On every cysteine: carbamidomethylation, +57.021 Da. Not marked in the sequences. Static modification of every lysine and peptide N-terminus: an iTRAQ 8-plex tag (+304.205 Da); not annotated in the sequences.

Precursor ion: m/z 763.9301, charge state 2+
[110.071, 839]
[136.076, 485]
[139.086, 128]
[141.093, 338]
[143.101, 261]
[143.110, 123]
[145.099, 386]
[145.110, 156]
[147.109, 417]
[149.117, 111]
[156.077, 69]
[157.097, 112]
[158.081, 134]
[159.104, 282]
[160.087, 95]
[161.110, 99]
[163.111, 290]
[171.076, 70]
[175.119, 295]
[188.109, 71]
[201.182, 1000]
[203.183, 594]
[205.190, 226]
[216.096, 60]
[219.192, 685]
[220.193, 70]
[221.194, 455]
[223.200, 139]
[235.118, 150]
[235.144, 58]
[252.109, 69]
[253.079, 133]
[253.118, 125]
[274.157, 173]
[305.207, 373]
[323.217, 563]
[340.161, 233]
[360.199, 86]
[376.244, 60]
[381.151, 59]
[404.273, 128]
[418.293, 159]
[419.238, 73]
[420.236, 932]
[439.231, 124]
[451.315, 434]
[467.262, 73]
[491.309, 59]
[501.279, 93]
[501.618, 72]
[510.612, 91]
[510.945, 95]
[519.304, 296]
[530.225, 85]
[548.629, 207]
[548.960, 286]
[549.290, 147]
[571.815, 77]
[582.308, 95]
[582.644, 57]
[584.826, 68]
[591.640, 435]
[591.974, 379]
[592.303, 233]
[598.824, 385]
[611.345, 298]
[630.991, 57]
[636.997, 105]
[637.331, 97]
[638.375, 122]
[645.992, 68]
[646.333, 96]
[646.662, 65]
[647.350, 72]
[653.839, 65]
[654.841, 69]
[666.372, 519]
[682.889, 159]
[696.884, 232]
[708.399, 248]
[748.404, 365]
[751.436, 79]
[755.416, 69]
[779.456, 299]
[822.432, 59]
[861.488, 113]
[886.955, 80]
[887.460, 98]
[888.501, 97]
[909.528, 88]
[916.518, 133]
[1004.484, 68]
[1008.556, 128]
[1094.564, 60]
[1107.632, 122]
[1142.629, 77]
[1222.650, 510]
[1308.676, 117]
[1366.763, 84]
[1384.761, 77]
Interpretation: DVFIHCK (99%)
Chemical formula: C55[13C]14H111N17[15N]2O17S
Mass error: -5.2 ppm
Matched intensity: 23%
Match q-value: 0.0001
Annotated peaks:
  110.071 H immonium
  420.236 b1
  451.315 y1
  491.309 a2
  519.304 b2
  611.345 y2
  638.375 a3
  666.372 b3
  748.404 y3
  755.416 p-17^2+
  779.456 b4
  861.488 y4
  916.518 b5
  1008.556 y5
  1107.632 y6

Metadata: In terms of species, the sample is from Penaeus vannamei. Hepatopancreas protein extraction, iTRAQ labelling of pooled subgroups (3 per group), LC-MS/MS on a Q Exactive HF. Conditions of this sample: material: hepatopancreas; treatment: white spot syndrome virus infection; time: 12 h post infection. Peptides were generated by digestion with trypsin. Data were collected on Q Exactive HF.